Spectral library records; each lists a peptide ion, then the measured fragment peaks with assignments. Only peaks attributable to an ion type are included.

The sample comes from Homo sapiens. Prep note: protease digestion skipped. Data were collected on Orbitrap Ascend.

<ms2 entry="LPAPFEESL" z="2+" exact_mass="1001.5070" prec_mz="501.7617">
<masses>114.092 120.081 132.102 141.102 169.097 183.150 201.124 211.145 217.134 219.134 245.129 277.118 282.182 330.168 374.171 459.210 498.309 526.304 542.261 590.246 627.350 655.344 671.305 703.328 756.393 784.389 853.405 871.422</masses>
<heights>0.08 0.43 0.73 0.11 0.12 0.18 0.24 0.14 0.26 1.00 0.26 0.08 0.17 0.14 0.57 0.11 0.15 0.31 0.19 0.20 0.14 0.78 0.30 0.10 0.15 0.72 0.82 0.77</heights>
<ion>"y1-H2O" "imm. F" "y1" "internal-PA-CO" "internal-PA" "a2" "y2-H2O" "b2" "internal-PF-CO" "y2" "internal-PF" "internal-FE" "b3" "y3-H2O" "internal-PFE" "y4-H2O" "a5" "b5" "internal-PAPFE" "internal-PFEES" "a6" "b6" "internal-PAPFEE" "y6-H2O" "a7" "b7" "b8-H2O" "b8"</ion>
</ms2>
Assignment confidence: 98%